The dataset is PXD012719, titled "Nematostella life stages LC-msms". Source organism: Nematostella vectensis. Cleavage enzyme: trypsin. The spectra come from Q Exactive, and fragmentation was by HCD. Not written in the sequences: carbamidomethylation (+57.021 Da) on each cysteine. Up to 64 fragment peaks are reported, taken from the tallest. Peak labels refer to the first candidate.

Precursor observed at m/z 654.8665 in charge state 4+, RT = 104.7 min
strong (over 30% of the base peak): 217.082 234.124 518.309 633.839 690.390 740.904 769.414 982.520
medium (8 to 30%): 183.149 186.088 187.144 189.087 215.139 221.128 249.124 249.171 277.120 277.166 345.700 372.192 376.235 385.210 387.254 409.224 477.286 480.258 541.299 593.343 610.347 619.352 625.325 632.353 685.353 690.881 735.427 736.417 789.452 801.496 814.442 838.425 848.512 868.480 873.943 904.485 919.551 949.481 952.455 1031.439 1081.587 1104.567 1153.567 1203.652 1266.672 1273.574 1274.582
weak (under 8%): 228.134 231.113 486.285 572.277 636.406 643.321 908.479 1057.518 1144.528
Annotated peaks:
518.309,y4
632.353,y5
769.414,y6
385.210,y6^2
868.480,y7
982.520,y8
1081.587,y9
541.299,y9^2
1266.672,y11
633.839,y11^2
740.904,y13^2
814.442,y14^2
908.479,y16^2
277.166,b2
376.235,b3
801.496,b7
619.352,b11^2
625.325,y11-NH3^2
486.285,b9-H2O^2
610.347,b11-H2O^2
249.171,a2
186.088,internal-GQ
187.144,internal-TL-CO
189.087,internal-ST
215.139,internal-TL
221.128,internal-TF-CO
228.134,internal-QV
231.113,internal-TF-H2O
249.124,internal-TF
Rank 1: [Delta:H(2)C(2)]-LHVKPSISTFTLGQVNVHNPFVR
Estimated confidence: very likely, 85%
Modified residues: an acetaldehyde adduct on the N-terminus | Mass error: +1.2 ppm | Intensity explained: 49% | Bond coverage: 13 of 22 | Protein match: Vitellogenin (NEMVEDRAFT_v1g205229, A7S177) | Location: 956-978